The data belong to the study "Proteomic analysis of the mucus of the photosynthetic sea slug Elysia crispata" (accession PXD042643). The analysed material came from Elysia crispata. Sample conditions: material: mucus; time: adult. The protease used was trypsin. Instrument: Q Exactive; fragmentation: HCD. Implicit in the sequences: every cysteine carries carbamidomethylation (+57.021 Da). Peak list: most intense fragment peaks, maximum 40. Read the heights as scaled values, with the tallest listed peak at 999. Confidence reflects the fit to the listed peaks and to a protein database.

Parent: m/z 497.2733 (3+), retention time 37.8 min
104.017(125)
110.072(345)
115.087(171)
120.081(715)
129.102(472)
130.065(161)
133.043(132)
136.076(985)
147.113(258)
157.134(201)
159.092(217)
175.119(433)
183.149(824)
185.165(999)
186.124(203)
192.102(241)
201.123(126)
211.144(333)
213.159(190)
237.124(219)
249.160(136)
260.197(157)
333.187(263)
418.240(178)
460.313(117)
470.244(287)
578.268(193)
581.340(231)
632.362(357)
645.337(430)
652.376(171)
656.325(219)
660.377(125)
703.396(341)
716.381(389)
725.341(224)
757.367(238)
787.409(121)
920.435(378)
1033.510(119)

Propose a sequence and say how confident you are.
M[+15.9949]RILDAAAGDSLIK
Certainty: 99%

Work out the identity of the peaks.
147.113 y1, 260.197 y2, 460.313 y4, 632.362 y6, 703.396 y7, 645.337 b5, 716.381 b6, 787.409 b7, 129.102 y1-H2O, 581.340 b5-CH4SO, 652.376 b6-CH4SO

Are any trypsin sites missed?
1, on the C-terminal side of R2.

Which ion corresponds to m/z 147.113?
The peak at m/z 147.113 is y1: the last residue (K), charge 1+.

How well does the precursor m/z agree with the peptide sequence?
Calculation gives m/z 497.2729, hence an error of +0.7 ppm.